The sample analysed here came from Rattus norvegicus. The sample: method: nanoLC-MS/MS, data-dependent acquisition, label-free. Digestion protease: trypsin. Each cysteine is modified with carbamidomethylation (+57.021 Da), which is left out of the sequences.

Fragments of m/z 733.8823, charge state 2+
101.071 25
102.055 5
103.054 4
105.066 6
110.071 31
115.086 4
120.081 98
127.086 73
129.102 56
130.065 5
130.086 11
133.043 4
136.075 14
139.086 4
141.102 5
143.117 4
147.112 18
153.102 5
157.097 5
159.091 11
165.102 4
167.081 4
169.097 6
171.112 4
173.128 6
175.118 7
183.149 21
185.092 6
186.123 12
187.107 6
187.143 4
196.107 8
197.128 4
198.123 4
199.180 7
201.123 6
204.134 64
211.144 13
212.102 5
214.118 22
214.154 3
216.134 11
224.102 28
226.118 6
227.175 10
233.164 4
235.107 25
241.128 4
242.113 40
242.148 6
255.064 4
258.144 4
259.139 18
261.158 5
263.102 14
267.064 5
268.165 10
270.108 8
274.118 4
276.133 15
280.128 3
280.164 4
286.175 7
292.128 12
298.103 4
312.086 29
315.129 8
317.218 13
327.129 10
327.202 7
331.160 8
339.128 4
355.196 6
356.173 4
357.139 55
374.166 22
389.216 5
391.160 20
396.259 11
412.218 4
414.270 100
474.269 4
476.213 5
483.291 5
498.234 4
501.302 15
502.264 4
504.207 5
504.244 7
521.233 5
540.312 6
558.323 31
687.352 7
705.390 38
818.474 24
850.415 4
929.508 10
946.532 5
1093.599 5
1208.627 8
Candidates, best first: {"(+43.01)-SKDFQLFGSPLGK": "moderate", "SK(+43.01)DFQLFGSPLGK": "very low"}
Neutral mass: 1465.750 Da
Matched peaks, assuming the first: 414.270 is y4; 120.081 is immonium F; 204.134 is y2; 129.102 is y1-H2O; 357.139 is b3-NH3; 242.113 is b2-NH3; 705.390 is y7; 558.323 is y6; 101.071 is immonium Q; 235.107 is internal DF-CO; 818.474 is y8; 374.166 is b3; 183.149 is internal PL-CO; 391.160 is internal DFQ; 147.112 is y1; 259.139 is b2; 501.302 is y5; 276.133 is internal FQ; 263.102 is internal DF; 211.144 is internal PL; 317.218 is y3; 186.123 is y2-H2O; 292.128 is internal FGS; 396.259 is y4-H2O; 130.086 is y1-NH3; 268.165 is internal PLG; 929.508 is y9-NH3; 1208.627 is y11; 504.244 is internal DFQL; 242.148 is internal QL; 540.312 is y6-H2O; 355.196 is internal GSPL; 185.092 is internal SP; 187.107 is y2-NH3; 261.158 is internal LF; 1093.599 is y10; 389.216 is internal FQL; 483.291 is y5-H2O; 521.233 is b4; 946.532 is y9; 504.207 is b4-NH3; 157.097 is internal SP-CO; 241.128 is b2-H2O; 167.081 is internal SP-H2O; 233.164 is internal LF-CO; 274.118 is internal FGS-H2O; 143.117 is internal LG-CO; 171.112 is internal LG; 214.154 is internal QL-CO